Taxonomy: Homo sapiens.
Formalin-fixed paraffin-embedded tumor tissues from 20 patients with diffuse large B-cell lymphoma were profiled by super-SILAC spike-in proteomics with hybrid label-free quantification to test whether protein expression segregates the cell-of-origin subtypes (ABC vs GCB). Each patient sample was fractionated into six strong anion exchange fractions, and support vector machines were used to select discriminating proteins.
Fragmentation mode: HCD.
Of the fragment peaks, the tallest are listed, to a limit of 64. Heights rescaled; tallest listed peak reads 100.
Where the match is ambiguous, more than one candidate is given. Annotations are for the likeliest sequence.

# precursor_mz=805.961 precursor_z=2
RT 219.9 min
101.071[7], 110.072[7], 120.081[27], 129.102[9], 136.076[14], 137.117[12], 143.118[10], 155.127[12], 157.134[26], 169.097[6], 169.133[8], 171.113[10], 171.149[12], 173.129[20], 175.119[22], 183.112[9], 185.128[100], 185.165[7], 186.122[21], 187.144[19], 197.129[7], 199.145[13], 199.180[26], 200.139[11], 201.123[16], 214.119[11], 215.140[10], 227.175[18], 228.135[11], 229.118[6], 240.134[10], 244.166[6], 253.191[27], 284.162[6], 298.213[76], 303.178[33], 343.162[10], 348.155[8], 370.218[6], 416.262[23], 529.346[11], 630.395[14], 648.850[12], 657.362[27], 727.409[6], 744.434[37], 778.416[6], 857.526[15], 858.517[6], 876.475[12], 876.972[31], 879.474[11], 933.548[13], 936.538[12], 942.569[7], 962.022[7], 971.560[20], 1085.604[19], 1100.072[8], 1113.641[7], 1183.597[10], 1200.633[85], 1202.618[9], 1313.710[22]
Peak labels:
* 175.119 = y1 +R
* 303.178 = y2 +Q
* 416.262 = y3 +I
* 529.346 = y4 +L
* 630.395 = y5 +T
* 744.434 = y6 +N
* 857.526 = y7 +L
* 971.560 = y8 +N
* 1085.604 = y9 +N
* 1200.633 = y10 +N(+0.98)
* 1313.710 = y11 +L
* 657.362 = y11^2+
* 185.128 = b2 +IA
* 298.213 = b3 +I
* 727.409 = y6-NH3
* 1183.597 = y10-NH3
* 648.850 = y11-NH3^2+
* 157.134 = a2
* 187.144 = internal-TL-CO
* 197.129 = internal-TL-H2O
* 199.180 = internal-IL-CO
* 200.139 = internal-NL-CO
* 201.123 = internal-LN(+0.98)-CO
* 215.140 = internal-TL
* 227.175 = internal-IL
* 228.135 = internal-NL
* 229.118 = internal-LN(+0.98)
* 343.162 = internal-LN(+0.98)N
* 101.071 = imm. Q
Best hit: IAILN(+0.98)NNLNTLIQR
Certainty: 90%
Monoisotopic mass: 1609.9152 Da
Matched intensity: 64%
Bond coverage: 12 of 13
From protein: HLA class II histocompatibility antigen, DP alpha 1 chain (HLA-DPA1, P20036)
Position in protein: 94-107
Species: Homo sapiens
Order not shown by the fragments: I1-A2